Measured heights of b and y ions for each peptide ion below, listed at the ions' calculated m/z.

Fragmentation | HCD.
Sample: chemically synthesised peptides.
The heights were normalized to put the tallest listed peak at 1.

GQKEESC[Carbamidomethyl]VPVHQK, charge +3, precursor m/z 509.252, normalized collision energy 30
- 147.113 | 0.08 = y1,
- 186.087 | 0.05 = b2,
- 275.171 | 0.06 = y2,
- 304.679 | 0.31 = y5++,
- 330.153 | 0.04 = b6++,
- 410.169 | 0.07 = b7++,
- 412.230 | 0.13 = y3,
- 443.225 | 0.03 = b4,
- 477.745 | 0.03 = y8++,
- 511.299 | 0.04 = y4,
- 572.267 | 0.04 = b5,
- 606.788 | 0.03 = y10++,
- 608.352 | 1.00 = y5,
- 659.299 | 0.07 = b6,
- 670.835 | 0.13 = y11++,
- 707.420 | 0.06 = y6,
- 819.330 | 0.25 = b7,
- 918.399 | 0.03 = b8

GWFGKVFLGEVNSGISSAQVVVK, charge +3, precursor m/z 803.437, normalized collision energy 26
- 147.113 | 0.16 = y1,
- 244.108 | 0.22 = b2,
- 246.181 | 0.10 = y2,
- 345.250 | 0.15 = y3,
- 643.414 | 0.09 = y6,
- 667.848 | 0.09 = b12++,
- 675.361 | 0.08 = b6,
- 711.364 | 0.08 = b13++,
- 730.446 | 0.30 = y7,
- 739.875 | 0.09 = b14++,
- 817.478 | 1.00 = y8,
- 822.430 | 0.08 = b7,
- 917.009 | 0.07 = y18++,
- 930.562 | 0.21 = y9,
- 935.514 | 0.20 = b8,
- 981.057 | 0.24 = y19++,
- 987.583 | 0.38 = y10,
- 992.535 | 0.27 = b9,
- 1074.615 | 0.26 = y11,
- 1121.578 | 0.34 = b10,
- 1188.658 | 0.19 = y12,
- 1220.646 | 0.13 = b11

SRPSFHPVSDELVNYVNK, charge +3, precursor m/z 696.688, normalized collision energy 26
- 147.113 | 0.09 = y1,
- 261.156 | 0.33 = y2,
- 356.680 | 0.32 = b6++,
- 360.224 | 0.08 = y3,
- 405.206 | 0.08 = b7++,
- 454.741 | 0.47 = b8++,
- 498.257 | 0.09 = b9++,
- 523.287 | 0.05 = y4,
- 555.770 | 0.22 = b10++,
- 575.294 | 0.11 = b5,
- 620.291 | 0.34 = b11++,
- 637.330 | 0.17 = y5,
- 676.833 | 0.36 = b12++,
- 688.856 | 0.73 = y12++,
- 712.353 | 1.00 = b6,
- 726.367 | 0.22 = b13++,
- 736.399 | 0.12 = y6,
- 757.386 | 0.03 = y13++,
- 783.389 | 0.38 = b14++,
- 849.483 | 0.11 = y7,
- 864.921 | 0.24 = b15++,
- 908.474 | 0.02 = b8,
- 914.455 | 0.15 = b16++,
- 922.963 | 0.09 = y16++,
- 971.476 | 0.04 = b17++,
- 978.525 | 0.09 = y8,
- 995.506 | 0.01 = b9,
- 1093.552 | 0.09 = y9,
- 1180.584 | 0.47 = y10,
- 1239.575 | 0.02 = b11,
- 1279.653 | 0.07 = y11,
- 1376.706 | 0.09 = y12,
- 1451.728 | 0.01 = b13

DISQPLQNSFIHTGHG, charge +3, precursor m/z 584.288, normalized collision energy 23
- 213.098 | 0.01 = y2,
- 229.118 | 0.19 = b2,
- 316.150 | 0.05 = b3,
- 371.167 | 0.01 = y4,
- 444.209 | 0.03 = b4,
- 541.262 | 0.02 = b5,
- 549.260 | 0.04 = y10++,
- 605.802 | 0.03 = y11++,
- 621.310 | 0.01 = y6,
- 654.328 | 1.00 = y12++,
- 718.357 | 0.04 = y13++,
- 761.873 | 0.29 = y14++,
- 768.379 | 0.02 = y7,
- 818.416 | 0.01 = y15++,
- 969.454 | 0.02 = y9,
- 1097.512 | 0.01 = y10

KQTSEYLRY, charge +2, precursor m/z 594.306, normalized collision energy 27
- 182.081 | 0.01 = y1,
- 257.161 | 0.10 = b2,
- 338.182 | 0.05 = y2,
- 358.208 | 0.05 = b3,
- 445.241 | 0.01 = b4,
- 451.266 | 0.05 = y3,
- 466.230 | 0.01 = y7++,
- 503.769 | 0.09 = b8++,
- 530.259 | 0.04 = y8++,
- 574.283 | 0.03 = b5,
- 614.330 | 0.14 = y4,
- 737.346 | 0.02 = b6,
- 743.372 | 0.07 = y5,
- 830.404 | 0.25 = y6,
- 850.430 | 0.02 = b7,
- 931.452 | 1.00 = y7,
- 1006.532 | 0.01 = b8,
- 1059.510 | 0.67 = y8

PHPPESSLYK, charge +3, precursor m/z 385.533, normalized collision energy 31
- 147.113 | 0.57 = y1,
- 212.134 | 0.04 = y3++,
- 215.116 | 0.04 = b4++,
- 235.119 | 1.00 = b2,
- 255.650 | 0.05 = y4++,
- 279.637 | 0.14 = b5++,
- 310.176 | 0.64 = y2,
- 332.172 | 0.27 = b3,
- 412.213 | 0.05 = y7++,
- 423.260 | 0.18 = y3,
- 429.224 | 0.16 = b4,
- 460.740 | 0.11 = y8++,
- 510.292 | 0.25 = y4,
- 558.267 | 0.11 = b5,
- 597.324 | 0.44 = y5,
- 726.367 | 0.05 = y6,
- 732.331 | 0.04 = b7,
- 823.420 | 0.07 = y7

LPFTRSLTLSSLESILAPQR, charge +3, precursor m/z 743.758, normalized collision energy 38
- 175.119 | 0.27 = y1,
- 200.619 | 0.03 = y3++,
- 211.144 | 0.16 = b2,
- 303.178 | 0.03 = y2,
- 400.230 | 0.45 = y3,
- 458.766 | 0.09 = b8++,
- 459.260 | 0.05 = b4,
- 471.267 | 0.70 = y4,
- 515.308 | 0.06 = b9++,
- 584.352 | 1.00 = y5,
- 615.361 | 0.04 = b5,
- 697.436 | 0.25 = y6,
- 702.393 | 0.07 = b6,
- 723.404 | 0.04 = b13++,
- 784.468 | 0.54 = y7,
- 815.477 | 0.04 = b7,
- 913.510 | 0.40 = y8,
- 915.522 | 0.05 = b17++,
- 916.525 | 0.15 = b8,
- 1010.065 | 0.05 = y18++,
- 1026.594 | 0.08 = y9,
- 1029.609 | 0.11 = b9,
- 1058.592 | 0.07 = y19++,
- 1113.626 | 0.06 = y10,
- 1116.641 | 0.08 = b10,
- 1200.658 | 0.06 = y11,
- 1203.673 | 0.16 = b11

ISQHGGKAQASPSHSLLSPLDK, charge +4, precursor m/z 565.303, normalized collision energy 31
- 147.113 | 1.00 = y1,
- 201.123 | 0.80 = b2,
- 262.135 | 0.48 = b5++,
- 262.140 | 0.48 = y2,
- 390.212 | 0.13 = b8++,
- 462.901 | 0.27 = b14+++,
- 466.241 | 0.21 = b4,
- 472.277 | 0.98 = y4,
- 491.911 | 0.52 = b15+++,
- 505.287 | 0.29 = y9++,
- 529.606 | 0.20 = b16+++,
- 533.275 | 0.39 = b11++,
- 559.309 | 0.68 = y5,
- 579.316 | 0.38 = y17+++,
- 597.330 | 0.22 = y11++,
- 625.318 | 0.67 = b13++,
- 640.846 | 0.25 = y12++,
- 644.010 | 0.58 = y19+++,
- 672.393 | 0.57 = y6,
- 676.364 | 0.29 = y13++,
- 715.706 | 0.51 = y21+++,
- 737.363 | 0.67 = b15++,
- 872.509 | 0.53 = y8

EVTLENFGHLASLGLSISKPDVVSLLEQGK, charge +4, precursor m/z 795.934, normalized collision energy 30
- 147.113 | 0.09 = y1,
- 204.134 | 0.16 = y2,
- 229.118 | 0.36 = b2,
- 330.166 | 0.09 = b3,
- 332.193 | 0.19 = y3,
- 461.235 | 0.22 = y4,
- 574.320 | 0.35 = y5,
- 592.830 | 0.09 = y11++,
- 656.877 | 0.12 = y12++,
- 657.377 | 0.09 = y19+++,
- 687.404 | 0.10 = y6,
- 700.393 | 0.11 = y13++,
- 756.935 | 0.12 = y14++,
- 764.437 | 0.06 = y22+++,
- 774.436 | 0.41 = y7,
- 783.444 | 0.06 = y23+++,
- 800.451 | 0.28 = y15++,
- 832.467 | 0.05 = y24+++,
- 856.993 | 0.08 = y16++,
- 870.481 | 0.15 = y25+++,
- 873.504 | 0.19 = y8,
- 885.504 | 0.45 = y17++,
- 907.500 | 0.18 = b26+++,
- 913.496 | 0.29 = y26+++,
- 942.046 | 0.09 = y18++,
- 950.515 | 0.04 = b27+++,
- 951.190 | 0.10 = y27+++,
- 972.572 | 0.09 = y9,
- 984.873 | 0.38 = y28+++,
- 985.562 | 0.63 = y19++,
- 1021.081 | 0.15 = y20++,
- 1077.623 | 0.11 = y21++,
- 1174.663 | 0.11 = y23++,
- 1184.652 | 1.00 = y11,
- 1211.605 | 0.04 = b11,
- 1298.638 | 0.03 = b12,
- 1312.747 | 0.08 = y12,
- 1399.779 | 0.12 = y13,
- 1599.895 | 0.03 = y15

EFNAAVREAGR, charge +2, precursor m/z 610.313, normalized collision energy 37
- 175.119 | 0.62 = y1,
- 232.140 | 0.13 = y2,
- 277.118 | 0.28 = b2,
- 303.178 | 0.63 = y3,
- 344.198 | 0.06 = y6++,
- 379.717 | 0.12 = y7++,
- 391.161 | 0.28 = b3,
- 415.236 | 0.23 = y8++,
- 432.220 | 0.39 = y4,
- 462.198 | 0.14 = b4,
- 472.257 | 0.19 = y9++,
- 533.235 | 0.08 = b5,
- 545.791 | 1.00 = y10++,
- 588.321 | 0.05 = y5,
- 687.390 | 0.04 = y6,
- 758.427 | 0.07 = y7,
- 788.405 | 0.19 = b7,
- 829.464 | 0.05 = y8,
- 917.448 | 0.20 = b8,
- 943.507 | 0.07 = y9,
- 988.485 | 0.06 = b9,
- 1045.506 | 0.22 = b10

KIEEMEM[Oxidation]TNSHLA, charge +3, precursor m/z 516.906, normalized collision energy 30
- 203.139 | 0.32 = y2,
- 242.186 | 0.18 = b2,
- 271.140 | 0.04 = y5++,
- 321.664 | 0.07 = y6++,
- 340.198 | 0.35 = y3,
- 371.229 | 0.30 = b3,
- 380.681 | 0.06 = b6++,
- 395.182 | 0.15 = y7++,
- 427.230 | 0.51 = y4,
- 454.199 | 0.07 = b7++,
- 500.271 | 0.80 = b4,
- 541.273 | 0.74 = y5,
- 631.312 | 0.93 = b5,
- 642.321 | 1.00 = y6,
- 760.355 | 0.80 = b6,
- 789.356 | 0.40 = y7,
- 907.390 | 0.11 = b7,
- 918.399 | 0.08 = y8

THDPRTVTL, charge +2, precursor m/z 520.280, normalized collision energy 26
- 132.102 | 0.02 = y1,
- 233.150 | 0.08 = y2,
- 239.114 | 0.58 = b2,
- 354.141 | 0.38 = b3,
- 404.209 | 0.06 = b7++,
- 454.733 | 0.15 = b8++,
- 469.756 | 0.25 = y8++,
- 686.420 | 1.00 = y6,
- 801.446 | 0.46 = y7,
- 807.411 | 0.05 = b7,
- 908.458 | 0.03 = b8

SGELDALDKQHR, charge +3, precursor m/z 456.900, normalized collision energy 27
- 145.061 | 0.28 = b2,
- 175.119 | 0.07 = y1,
- 220.622 | 0.01 = y3++,
- 274.103 | 0.18 = b3,
- 284.669 | 0.04 = y4++,
- 312.178 | 0.04 = y2,
- 342.183 | 0.04 = y5++,
- 387.187 | 0.02 = b4,
- 398.725 | 0.07 = y6++,
- 434.243 | 0.28 = y7++,
- 440.236 | 0.07 = y3,
- 491.757 | 0.52 = y8++,
- 502.214 | 0.01 = b5,
- 548.299 | 1.00 = y9++,
- 568.331 | 0.10 = y4,
- 573.251 | 0.01 = b6,
- 597.791 | 0.01 = b11++,
- 612.820 | 0.64 = y10++,
- 641.331 | 0.75 = y11++,
- 683.358 | 0.11 = y5,
- 686.336 | 0.01 = b7,
- 796.442 | 0.05 = y6,
- 867.480 | 0.03 = y7,
- 982.506 | 0.04 = y8,
- 1095.591 | 0.01 = y9